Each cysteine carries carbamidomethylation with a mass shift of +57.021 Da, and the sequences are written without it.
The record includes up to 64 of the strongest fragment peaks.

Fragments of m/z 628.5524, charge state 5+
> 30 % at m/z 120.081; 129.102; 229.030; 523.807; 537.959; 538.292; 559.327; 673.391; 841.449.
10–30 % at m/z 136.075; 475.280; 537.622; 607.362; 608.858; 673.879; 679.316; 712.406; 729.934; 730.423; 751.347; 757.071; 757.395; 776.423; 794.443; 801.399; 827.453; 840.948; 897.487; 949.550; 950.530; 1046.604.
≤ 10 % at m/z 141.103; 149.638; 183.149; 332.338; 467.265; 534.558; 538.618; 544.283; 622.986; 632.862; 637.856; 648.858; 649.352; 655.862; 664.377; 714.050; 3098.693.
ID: KAAVAWEAGKPLSIEEIEVAPPKAHEVRI
P(correct): 90%
Modifications: none | Chemical formula: C143H232N38O41 | Monoisotopic mass: 3137.7237 Da | Share of listed intensity explained: 41% | Bond coverage: 7 of 28 | From protein: Alcohol dehydrogenase class-3 (ADH5, P11766) | Species: Homo sapiens | Measured neutral mass: 3137.726 Da | Order not shown by the fragments: K1-E15, P22-I29
Identified fragments: 523.81 = y9++ | 673.39 = y12++ | 841.45 = b16++ iso1 | 559.33 = y10++ | 475.28 = y8++ | 1046.60 = y9 | 840.95 = b16++ | 776.42 = b15++ | 608.86 = y11++ | 897.49 = b17++ | 949.55 = y8 | 729.93 = y13++ | 794.44 = y14++ | 664.38 = y12-H2O++

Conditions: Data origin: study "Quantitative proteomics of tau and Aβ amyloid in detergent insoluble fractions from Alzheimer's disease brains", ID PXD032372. Organism(s): Homo sapiens. Recorded for this sample: material: frontal cortex; clinical group: Alzheimer's disease. The proteins had been digested by Lys-N. Tandem mass spectra were obtained on Orbitrap Eclipse by means of HCD fragmentation.